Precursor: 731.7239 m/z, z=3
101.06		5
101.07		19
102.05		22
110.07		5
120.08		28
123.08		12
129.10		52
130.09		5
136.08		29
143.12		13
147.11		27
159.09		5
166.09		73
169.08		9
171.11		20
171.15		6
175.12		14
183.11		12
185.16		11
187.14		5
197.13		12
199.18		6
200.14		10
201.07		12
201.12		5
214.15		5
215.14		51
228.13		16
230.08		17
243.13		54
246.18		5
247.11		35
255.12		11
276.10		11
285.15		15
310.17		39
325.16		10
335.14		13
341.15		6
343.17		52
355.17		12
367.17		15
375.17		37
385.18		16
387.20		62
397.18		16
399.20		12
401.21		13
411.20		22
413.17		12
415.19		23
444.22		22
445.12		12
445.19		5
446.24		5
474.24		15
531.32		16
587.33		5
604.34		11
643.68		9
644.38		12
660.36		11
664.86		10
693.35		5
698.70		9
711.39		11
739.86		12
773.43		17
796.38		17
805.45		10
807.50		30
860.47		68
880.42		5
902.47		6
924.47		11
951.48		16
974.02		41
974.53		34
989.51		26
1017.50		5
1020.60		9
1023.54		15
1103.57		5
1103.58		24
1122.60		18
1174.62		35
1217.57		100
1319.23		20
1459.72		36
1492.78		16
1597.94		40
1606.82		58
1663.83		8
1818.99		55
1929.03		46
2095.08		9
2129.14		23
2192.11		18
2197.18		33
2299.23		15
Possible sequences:
  VM[Oxidation]QVLNADAIVVKLNSGDYK - confident, 99%
Modified residues: oxidation on M2 | Precursor error: -0.6 ppm | Intensity explained: 32% | Bonds covered: 13 of 19 | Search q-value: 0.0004 | Order not fixed by the main ion series: D8-I10, L14-D18
What each peak is: imm. Q (101.07), y1-H2O (129.10), y1-NH3 (130.09), imm. Y (136.08), y1 (147.11), b2-CH4SO (183.11), b2 (247.11), y2 (310.17), b3 (375.17), a4 (446.24), b4 (474.24), b5 (587.33), y19³⁺ (698.70), y13²⁺ (711.39), y7 (796.38), y16²⁺ (860.47), y8 (924.47), y18²⁺ (974.02), y9 (1023.54), y10 (1122.60), y14 (1492.78), y15 (1606.82), y17 (1818.99), y18-H2O (1929.03)

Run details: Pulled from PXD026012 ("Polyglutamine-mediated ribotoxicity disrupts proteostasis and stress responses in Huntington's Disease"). The study's record names Homo sapiens and Mus musculus. Recorded for this sample: method: HCD, Orbitrap MS/MS peak list (MaxQuant). The sample was digested using trypsin. Processing: isotope clusters collapsed and converted to charge 1; other peaks left as measured.